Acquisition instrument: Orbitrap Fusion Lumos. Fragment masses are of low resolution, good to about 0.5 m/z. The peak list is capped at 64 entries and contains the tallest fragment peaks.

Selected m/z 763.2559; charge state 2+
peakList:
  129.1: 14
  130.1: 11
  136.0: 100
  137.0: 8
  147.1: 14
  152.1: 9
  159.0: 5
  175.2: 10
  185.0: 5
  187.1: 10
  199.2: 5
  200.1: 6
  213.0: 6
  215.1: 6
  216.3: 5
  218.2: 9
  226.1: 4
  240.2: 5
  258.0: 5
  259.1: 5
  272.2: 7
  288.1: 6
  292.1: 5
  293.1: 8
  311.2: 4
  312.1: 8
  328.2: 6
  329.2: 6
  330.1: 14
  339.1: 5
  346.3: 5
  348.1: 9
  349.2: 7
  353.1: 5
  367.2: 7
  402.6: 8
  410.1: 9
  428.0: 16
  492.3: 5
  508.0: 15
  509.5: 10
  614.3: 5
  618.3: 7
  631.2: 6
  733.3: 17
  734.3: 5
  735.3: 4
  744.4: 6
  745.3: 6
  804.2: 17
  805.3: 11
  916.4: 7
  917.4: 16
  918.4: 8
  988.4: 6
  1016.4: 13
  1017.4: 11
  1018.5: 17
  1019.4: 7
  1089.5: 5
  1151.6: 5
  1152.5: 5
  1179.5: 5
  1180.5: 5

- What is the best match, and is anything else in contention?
  EGIAS[Phospho]AT[Phospho]M[Oxidation]Y[Phospho]AGAK
Probability correct: 0.99
Could also be: none found

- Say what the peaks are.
  917.4 = y7, 147.1 = y1, 129.1 = y1-H2O, 187.1 = b2, 218.2 = y2, 410.1 = y7-H3PO4²⁺, 918.4 = y7 M+1, 272.2 = a3, 328.2 = y4-H2O, 200.1 = y2-H2O, 988.4 = y8, 346.3 = y4, 159.0 = a2, 353.1 = b4-H2O